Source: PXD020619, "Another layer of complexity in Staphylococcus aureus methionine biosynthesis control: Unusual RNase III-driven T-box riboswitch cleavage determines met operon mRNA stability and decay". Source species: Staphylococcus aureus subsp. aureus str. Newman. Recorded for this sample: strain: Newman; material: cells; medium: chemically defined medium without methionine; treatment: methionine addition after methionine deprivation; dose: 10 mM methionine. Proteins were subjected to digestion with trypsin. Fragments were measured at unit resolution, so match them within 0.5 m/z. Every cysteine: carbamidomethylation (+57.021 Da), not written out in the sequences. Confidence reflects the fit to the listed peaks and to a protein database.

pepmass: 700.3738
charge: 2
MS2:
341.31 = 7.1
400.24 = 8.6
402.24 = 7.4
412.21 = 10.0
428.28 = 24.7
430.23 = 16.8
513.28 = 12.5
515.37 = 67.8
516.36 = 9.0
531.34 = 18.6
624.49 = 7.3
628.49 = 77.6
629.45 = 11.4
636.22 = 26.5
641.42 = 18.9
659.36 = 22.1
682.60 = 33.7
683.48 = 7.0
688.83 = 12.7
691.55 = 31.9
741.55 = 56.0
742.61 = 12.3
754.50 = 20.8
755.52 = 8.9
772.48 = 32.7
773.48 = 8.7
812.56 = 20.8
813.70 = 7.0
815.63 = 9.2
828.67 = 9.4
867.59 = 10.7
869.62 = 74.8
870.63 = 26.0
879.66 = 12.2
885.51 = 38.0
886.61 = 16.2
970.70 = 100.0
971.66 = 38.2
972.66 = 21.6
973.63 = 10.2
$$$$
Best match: GGSDITGAIISSGVR[Label:13C(6)15N(4)]
Chance of being right: 0.99
Modified residues: a heavy SILAC label on R15 | Formula: C51[13C]6H100N14[15N]4O22 | Calculated monoisotopic mass: 1398.7342 Da | Precursor mass error: -0.8 ppm | Matched intensity: 84% | Bonds covered: 8 of 14 | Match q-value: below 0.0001 | From protein: Aspartokinase (thrA, A0A0H3KCK0) | Position in protein: 201-215 | Organism: Staphylococcus aureus | Precursor neutral mass: 1398.733 Da
Labelled peaks: 970.70 [y10], 628.49 [y6], 869.62 [y9], 515.37 [y5], 741.55 [y7], 971.66 [y10 isotope], 885.51 [b10], 772.48 [b9], 691.55 [p-H2O 2+], 870.63 [y9 isotope], 428.28 [y4], 659.36 [b8], 754.50 [b9-H2O], 812.56 [y8], 641.42 [b8-H2O], 531.34 [b6], 430.23 [b5], 886.61 [b10 isotope], 513.28 [b6-H2O], 742.61 [y7 isotope], 629.45 [y6 isotope], 867.59 [b10-H2O], 412.21 [b5-H2O], 516.36 [y5 isotope], 755.52 [b9-H2O isotope], 773.48 [b9 isotope], 402.24 [a5], 341.31 [y3], 813.70 [y8 isotope]